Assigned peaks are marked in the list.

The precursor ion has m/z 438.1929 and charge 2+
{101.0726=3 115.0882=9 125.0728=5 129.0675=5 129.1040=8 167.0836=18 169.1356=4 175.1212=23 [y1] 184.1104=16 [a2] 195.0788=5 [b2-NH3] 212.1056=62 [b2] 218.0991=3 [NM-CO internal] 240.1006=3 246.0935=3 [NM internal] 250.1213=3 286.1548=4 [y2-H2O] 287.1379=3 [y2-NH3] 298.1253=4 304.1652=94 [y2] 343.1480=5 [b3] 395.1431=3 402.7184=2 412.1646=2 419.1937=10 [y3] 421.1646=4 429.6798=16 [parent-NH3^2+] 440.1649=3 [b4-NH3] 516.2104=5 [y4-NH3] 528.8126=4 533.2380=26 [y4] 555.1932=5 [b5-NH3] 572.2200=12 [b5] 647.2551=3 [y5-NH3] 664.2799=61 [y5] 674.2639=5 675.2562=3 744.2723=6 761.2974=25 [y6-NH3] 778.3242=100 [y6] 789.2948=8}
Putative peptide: PNMNDER
Estimated probability: 99%
Modified residues: none; Elemental formula: C33H54N12O14S; Mass error: +12.5 ppm; Matched intensity: 83%; Specificity: one end was not made by the enzyme; Order not fixed by the main ion series: none

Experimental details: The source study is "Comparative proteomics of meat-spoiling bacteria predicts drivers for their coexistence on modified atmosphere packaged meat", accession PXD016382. The sample: material: bacterial cells; medium: meat simulation medium; time: exponential growth phase. The peptides come from proteins digested with trypsin. Instrument and fragmentation method: Q Exactive HF-X, HCD.